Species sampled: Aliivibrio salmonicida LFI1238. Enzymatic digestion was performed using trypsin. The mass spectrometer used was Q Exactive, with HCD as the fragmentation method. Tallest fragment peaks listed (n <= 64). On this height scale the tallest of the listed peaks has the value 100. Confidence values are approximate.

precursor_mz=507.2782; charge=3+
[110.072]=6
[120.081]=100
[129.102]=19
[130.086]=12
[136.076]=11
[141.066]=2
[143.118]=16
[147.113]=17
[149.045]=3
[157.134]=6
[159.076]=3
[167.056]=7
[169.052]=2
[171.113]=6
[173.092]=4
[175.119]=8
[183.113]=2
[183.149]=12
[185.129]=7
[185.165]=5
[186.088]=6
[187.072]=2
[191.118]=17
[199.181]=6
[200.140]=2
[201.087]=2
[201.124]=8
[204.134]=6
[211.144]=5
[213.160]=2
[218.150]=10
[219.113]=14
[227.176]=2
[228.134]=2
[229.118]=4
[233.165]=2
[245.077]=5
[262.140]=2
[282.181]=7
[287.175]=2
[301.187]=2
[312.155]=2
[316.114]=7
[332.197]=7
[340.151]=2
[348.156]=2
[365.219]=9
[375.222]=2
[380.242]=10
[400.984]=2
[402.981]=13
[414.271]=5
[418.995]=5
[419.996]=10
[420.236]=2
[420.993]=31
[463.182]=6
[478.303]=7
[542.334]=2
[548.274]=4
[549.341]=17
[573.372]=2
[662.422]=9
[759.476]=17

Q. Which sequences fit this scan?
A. FAEDIANPLALFAK
Chance of being right: 0.99
Could also be: nothing close

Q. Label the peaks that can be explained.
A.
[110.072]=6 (none)
[120.081]=100 (immonium F)
[129.102]=19 (y1-H2O)
[130.086]=12 (y1-NH3)
[136.076]=11 (none)
[141.066]=2 (none)
[143.118]=16 (none)
[147.113]=17 (y1)
[149.045]=3 (none)
[157.134]=6 (internal IA-CO)
[159.076]=3 (none)
[167.056]=7 (none)
[169.052]=2 (none)
[171.113]=6 (none)
[173.092]=4 (internal AE-CO)
[175.119]=8 (none)
[183.113]=2 (y3²⁺)
[183.149]=12 (internal PL-CO)
[185.129]=7 (internal IA)
[185.165]=5 (none)
[186.088]=6 (internal AN)
[187.072]=2 (none)
[191.118]=17 (a2)
[199.181]=6 (none)
[200.140]=2 (y2-H2O)
[201.087]=2 (internal AE)
[201.124]=8 (y2-NH3)
[204.134]=6 (none)
[211.144]=5 (internal PL)
[213.160]=2 (none)
[218.150]=10 (y2)
[219.113]=14 (b2)
[227.176]=2 (none)
[228.134]=2 (none)
[229.118]=4 (internal DI)
[233.165]=2 (none)
[245.077]=5 (internal ED)
[262.140]=2 (none)
[282.181]=7 (internal PLA)
[287.175]=2 (none)
[301.187]=2 (none)
[312.155]=2 (none)
[316.114]=7 (internal AED)
[332.197]=7 (internal ALF)
[340.151]=2 (none)
[348.156]=2 (b3)
[365.219]=9 (y3)
[375.222]=2 (none)
[380.242]=10 (y7²⁺)
[400.984]=2 (none)
[402.981]=13 (none)
[414.271]=5 (none)
[418.995]=5 (none)
[419.996]=10 (none)
[420.236]=2 (none)
[420.993]=31 (none)
[463.182]=6 (b4)
[478.303]=7 (y4)
[542.334]=2 (internal PLALF)
[548.274]=4 (none)
[549.341]=17 (y5)
[573.372]=2 (none)
[662.422]=9 (y6)
[759.476]=17 (y7)

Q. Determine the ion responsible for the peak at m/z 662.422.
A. The ion observed at m/z 662.422 is y6. It represents the last 6 residues (LALFAK), charge 1+.

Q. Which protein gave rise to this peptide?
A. Bisucaberin biosynthesis protein C (bibC, B6EP94), residues 801 to 814.